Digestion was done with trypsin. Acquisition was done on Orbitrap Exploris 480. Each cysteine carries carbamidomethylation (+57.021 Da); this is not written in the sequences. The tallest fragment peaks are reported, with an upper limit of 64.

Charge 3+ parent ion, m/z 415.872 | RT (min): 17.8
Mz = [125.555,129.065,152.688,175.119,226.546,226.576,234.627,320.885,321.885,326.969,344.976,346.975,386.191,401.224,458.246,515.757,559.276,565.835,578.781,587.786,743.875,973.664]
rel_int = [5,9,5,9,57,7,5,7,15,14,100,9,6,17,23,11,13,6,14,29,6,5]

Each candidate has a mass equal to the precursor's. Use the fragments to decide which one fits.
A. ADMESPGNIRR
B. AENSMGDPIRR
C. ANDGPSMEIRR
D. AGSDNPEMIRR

D fits best.

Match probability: 99%
Fragment matches: 175.12 -> y1, 401.22 -> y6 2+, 458.25 -> y7 2+, 515.76 -> y8 2+, 559.28 -> y9 2+, 587.79 -> y10 2+, 129.07 -> b2, 578.78 -> y10-H2O 2+